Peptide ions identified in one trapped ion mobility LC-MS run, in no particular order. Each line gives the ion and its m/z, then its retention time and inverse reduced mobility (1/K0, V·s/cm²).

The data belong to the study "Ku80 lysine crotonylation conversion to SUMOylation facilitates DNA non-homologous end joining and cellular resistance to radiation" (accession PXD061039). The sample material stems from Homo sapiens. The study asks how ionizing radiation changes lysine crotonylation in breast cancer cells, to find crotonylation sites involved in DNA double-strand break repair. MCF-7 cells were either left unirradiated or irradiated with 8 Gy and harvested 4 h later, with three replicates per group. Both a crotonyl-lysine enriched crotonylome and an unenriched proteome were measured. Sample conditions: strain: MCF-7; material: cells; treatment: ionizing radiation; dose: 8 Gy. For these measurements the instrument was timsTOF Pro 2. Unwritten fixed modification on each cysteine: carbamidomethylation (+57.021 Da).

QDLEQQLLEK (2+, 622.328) RT 33.3 min; 1/K0 = 0.929
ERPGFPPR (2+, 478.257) RT 7.2 min; 1/K0 = 0.832
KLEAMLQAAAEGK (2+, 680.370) RT 25.8 min; 1/K0 = 0.992
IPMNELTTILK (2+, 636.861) RT 58.6 min; 1/K0 = 0.958
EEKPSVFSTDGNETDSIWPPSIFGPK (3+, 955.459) RT 73.2 min; 1/K0 = 1.036
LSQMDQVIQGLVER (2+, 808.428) RT 63.3 min; 1/K0 = 1.052
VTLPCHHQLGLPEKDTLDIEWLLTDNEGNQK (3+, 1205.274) RT 65.0 min; 1/K0 = 1.152
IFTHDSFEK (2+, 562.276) RT 10.5 min; 1/K0 = 0.903
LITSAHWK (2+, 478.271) RT 9.6 min; 1/K0 = 0.856
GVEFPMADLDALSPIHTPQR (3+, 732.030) RT 72.7 min; 1/K0 = 0.922
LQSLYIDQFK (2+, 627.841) RT 43.2 min; 1/K0 = 0.956
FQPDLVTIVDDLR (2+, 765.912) RT 78.3 min; 1/K0 = 1.048
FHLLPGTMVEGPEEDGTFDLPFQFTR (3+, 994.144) RT 81.2 min; 1/K0 = 1.028
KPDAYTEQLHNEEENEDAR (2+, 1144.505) RT 9.7 min; 1/K0 = 1.203
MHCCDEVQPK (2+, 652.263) RT 0.3 min; 1/K0 = 0.919
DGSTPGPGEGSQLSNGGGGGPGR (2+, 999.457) RT 13.4 min; 1/K0 = 1.116
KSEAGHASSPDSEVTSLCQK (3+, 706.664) RT 8.2 min; 1/K0 = 0.904
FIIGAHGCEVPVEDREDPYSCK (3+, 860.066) RT 32.8 min; 1/K0 = 1.031
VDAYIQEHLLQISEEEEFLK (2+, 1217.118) RT 70.6 min; 1/K0 = 1.330
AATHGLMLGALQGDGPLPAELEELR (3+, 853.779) RT 73.6 min; 1/K0 = 0.992
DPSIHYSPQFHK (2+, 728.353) RT 13.4 min; 1/K0 = 1.004
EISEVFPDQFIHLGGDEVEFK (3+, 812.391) RT 75.6 min; 1/K0 = 0.956
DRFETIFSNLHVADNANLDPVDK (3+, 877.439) RT 63.7 min; 1/K0 = 1.015
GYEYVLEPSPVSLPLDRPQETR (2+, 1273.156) RT 58.8 min; 1/K0 = 1.317
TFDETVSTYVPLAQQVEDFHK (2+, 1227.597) RT 64.8 min; 1/K0 = 1.308
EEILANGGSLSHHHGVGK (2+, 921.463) RT 7.4 min; 1/K0 = 1.116
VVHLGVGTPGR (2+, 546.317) RT 11.6 min; 1/K0 = 0.888
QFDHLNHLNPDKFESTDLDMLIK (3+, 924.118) RT 56.1 min; 1/K0 = 1.031
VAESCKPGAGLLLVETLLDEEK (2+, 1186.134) RT 78.1 min; 1/K0 = 1.307
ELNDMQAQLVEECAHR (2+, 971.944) RT 29.4 min; 1/K0 = 1.191
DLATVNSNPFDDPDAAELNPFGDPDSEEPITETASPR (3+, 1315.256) RT 79.1 min; 1/K0 = 1.125
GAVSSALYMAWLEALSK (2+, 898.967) RT 83.6 min; 1/K0 = 1.215
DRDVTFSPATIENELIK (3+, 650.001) RT 63.8 min; 1/K0 = 0.863
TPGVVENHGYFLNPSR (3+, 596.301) RT 28.7 min; 1/K0 = 0.886
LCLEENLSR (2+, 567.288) RT 28.8 min; 1/K0 = 0.893
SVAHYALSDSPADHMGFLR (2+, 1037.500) RT 40.2 min; 1/K0 = 1.238
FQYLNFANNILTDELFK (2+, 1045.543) RT 76.6 min; 1/K0 = 1.304
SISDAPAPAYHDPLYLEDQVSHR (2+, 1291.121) RT 41.2 min; 1/K0 = 1.324
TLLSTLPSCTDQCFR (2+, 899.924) RT 47.2 min; 1/K0 = 1.125
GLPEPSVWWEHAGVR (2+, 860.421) RT 51.0 min; 1/K0 = 1.114
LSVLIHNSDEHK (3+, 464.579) RT 8.2 min; 1/K0 = 0.784
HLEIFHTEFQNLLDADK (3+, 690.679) RT 59.9 min; 1/K0 = 0.935
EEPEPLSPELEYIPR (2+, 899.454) RT 57.3 min; 1/K0 = 1.116
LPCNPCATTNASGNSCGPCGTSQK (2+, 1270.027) RT 12.9 min; 1/K0 = 1.244
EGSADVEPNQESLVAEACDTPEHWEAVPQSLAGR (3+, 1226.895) RT 61.3 min; 1/K0 = 1.123
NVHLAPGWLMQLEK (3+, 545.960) RT 56.0 min; 1/K0 = 0.815
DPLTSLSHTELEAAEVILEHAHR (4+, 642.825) RT 79.6 min; 1/K0 = 0.881
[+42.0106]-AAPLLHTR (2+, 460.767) RT 22.0 min; 1/K0 = 0.829
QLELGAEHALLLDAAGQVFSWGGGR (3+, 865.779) RT 81.1 min; 1/K0 = 0.995
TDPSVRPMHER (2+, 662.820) RT 0.5 min; 1/K0 = 0.941
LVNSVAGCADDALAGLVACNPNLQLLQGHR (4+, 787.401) RT 76.3 min; 1/K0 = 1.012
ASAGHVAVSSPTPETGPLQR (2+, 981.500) RT 18.9 min; 1/K0 = 1.154
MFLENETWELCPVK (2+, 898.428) RT 64.2 min; 1/K0 = 1.137
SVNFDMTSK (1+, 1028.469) RT 17.4 min; 1/K0 = 1.217
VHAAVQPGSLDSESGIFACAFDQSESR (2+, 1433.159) RT 56.0 min; 1/K0 = 1.353
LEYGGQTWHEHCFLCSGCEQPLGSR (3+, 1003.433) RT 38.0 min; 1/K0 = 1.047
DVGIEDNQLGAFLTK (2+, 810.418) RT 63.6 min; 1/K0 = 1.072
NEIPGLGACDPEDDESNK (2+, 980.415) RT 30.4 min; 1/K0 = 1.131
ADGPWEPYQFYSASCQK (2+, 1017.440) RT 49.9 min; 1/K0 = 1.165
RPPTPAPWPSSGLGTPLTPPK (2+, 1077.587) RT 47.1 min; 1/K0 = 1.213
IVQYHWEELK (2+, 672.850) RT 27.2 min; 1/K0 = 1.009
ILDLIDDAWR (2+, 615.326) RT 66.6 min; 1/K0 = 0.915
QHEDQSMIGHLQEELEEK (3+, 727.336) RT 39.8 min; 1/K0 = 0.910
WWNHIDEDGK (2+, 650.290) RT 18.4 min; 1/K0 = 0.952
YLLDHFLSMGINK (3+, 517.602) RT 65.6 min; 1/K0 = 0.794
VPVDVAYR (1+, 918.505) RT 16.5 min; 1/K0 = 1.153
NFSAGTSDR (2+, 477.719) RT 0.9 min; 1/K0 = 0.827
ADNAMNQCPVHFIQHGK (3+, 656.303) RT 17.6 min; 1/K0 = 0.880
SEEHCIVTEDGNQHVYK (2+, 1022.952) RT 8.4 min; 1/K0 = 1.149
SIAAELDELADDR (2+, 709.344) RT 53.3 min; 1/K0 = 0.990